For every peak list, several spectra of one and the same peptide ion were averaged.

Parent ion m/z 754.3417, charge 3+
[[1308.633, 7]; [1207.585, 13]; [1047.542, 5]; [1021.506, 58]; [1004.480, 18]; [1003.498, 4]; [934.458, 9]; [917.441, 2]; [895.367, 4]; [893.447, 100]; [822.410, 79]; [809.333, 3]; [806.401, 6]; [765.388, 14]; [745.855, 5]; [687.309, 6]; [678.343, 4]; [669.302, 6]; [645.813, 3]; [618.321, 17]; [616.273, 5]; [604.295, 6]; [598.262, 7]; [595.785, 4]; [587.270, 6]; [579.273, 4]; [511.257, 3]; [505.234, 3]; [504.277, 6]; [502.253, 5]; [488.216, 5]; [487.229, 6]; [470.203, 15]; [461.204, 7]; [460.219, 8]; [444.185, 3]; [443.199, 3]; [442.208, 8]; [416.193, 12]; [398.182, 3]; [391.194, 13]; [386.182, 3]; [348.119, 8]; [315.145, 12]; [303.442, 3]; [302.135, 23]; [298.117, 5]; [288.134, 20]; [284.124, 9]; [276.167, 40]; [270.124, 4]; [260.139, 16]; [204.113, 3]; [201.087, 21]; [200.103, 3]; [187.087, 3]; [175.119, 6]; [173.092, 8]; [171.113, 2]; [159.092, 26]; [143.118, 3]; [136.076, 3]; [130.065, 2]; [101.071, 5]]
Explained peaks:
| m/z | ion |
|---|---|
| 175.12 | y1 +R |
| 669.30 | y6 |
| 809.33 | y14++ |
| 895.37 | y16++ +TA |
| 171.11 | b2 +GL |
| 143.12 | a2 |
| 136.08 | Imm-Y |
Interpretation: GLTSITAGYDFTDYSGEHGNR
Probability: 0.90
Bond coverage: 5 of 20
Residues whose order the peaks leave open: G1-L2, T3-I5, T6-A7, G8-S15, G16-N20

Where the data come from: The sample comes from Escherichia coli. Frag. method: HCD.